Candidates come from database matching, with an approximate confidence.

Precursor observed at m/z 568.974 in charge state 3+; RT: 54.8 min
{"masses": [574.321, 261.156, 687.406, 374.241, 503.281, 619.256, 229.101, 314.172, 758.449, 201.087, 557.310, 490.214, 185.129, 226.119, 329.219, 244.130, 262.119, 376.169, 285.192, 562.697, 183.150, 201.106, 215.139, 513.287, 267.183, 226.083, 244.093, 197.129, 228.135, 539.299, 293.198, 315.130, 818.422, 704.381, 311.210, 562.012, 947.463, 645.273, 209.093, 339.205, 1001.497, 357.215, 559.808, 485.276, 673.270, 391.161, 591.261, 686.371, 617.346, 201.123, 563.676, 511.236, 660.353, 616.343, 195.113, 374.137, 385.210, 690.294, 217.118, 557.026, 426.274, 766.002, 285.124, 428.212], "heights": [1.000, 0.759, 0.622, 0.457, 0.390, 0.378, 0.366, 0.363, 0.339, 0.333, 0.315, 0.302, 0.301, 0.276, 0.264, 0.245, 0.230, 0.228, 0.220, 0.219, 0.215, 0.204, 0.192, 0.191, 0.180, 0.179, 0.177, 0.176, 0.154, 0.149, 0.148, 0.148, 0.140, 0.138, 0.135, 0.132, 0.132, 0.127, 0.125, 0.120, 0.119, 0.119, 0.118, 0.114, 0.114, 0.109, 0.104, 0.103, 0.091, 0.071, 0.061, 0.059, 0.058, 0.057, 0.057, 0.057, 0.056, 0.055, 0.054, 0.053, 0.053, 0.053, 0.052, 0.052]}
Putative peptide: KTVPMFNEALAELNK
Certainty: confident, 99%
Competing matches: none
Modifications: none
Elemental formula: C76H125N19O23S
Monoisotopic mass: 1703.8916 Da
Explained intensity: 74%
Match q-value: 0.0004
Termini: one end was not made by the enzyme
Matched peaks: 261.16 (y2), 374.24 (y3), 503.28 (y4), 574.32 (y5), 687.41 (y6), 758.45 (y7), 329.22 (b3), 426.27 (b4), 557.31 (b5), 704.38 (b6), 818.42 (b7), 947.46 (b8), 244.13 (y2-NH3), 357.22 (y3-NH3), 485.28 (y4-H2O), 311.21 (b3-H2O), 539.30 (b5-H2O), 686.37 (b6-H2O), 185.13 (int. AL), 197.13 (int. VP), 201.09 (int. EA), 201.11 (int. PM-CO), 201.12 (int. TV), 226.08 (int. NE-H2O), 228.14 (int. LN), 229.10 (int. PM), 244.09 (int. NE), 262.12 (int. FN), 314.17 (int. EAL), 315.13 (int. NEA), 376.17 (int. PMF), 385.21 (int. EALA), 391.16 (int. FNE), 428.21 (int. NEAL), 490.21 (int. PMFN), 619.26 (int. PMFNE), 690.29 (int. PMFNEA)

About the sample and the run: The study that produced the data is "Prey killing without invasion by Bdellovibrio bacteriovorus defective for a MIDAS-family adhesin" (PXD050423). Proteomics of empty E. coli prey bdelloplasts left after predation by a Bdellovibrio bacteriovorus mutant lacking the MIDAS adhesin gene bd0875. The aim was to show that predator proteins secreted during failed invasion remain in the dead prey. A single enriched sample was analysed. Recorded for this sample: organism: Escherichia coli prey with Bdellovibrio bacteriovorus predator; strain: B. bacteriovorus HD100 Δbd0875 on E. coli S17-1; material: empty bdelloplasts enriched by Percoll gradient; genotype: predator deletion of bd0875 (MIDAS adhesin). Protein digestion was performed with trypsin. Instrument used: Q Exactive. Fragmentation used: HCD.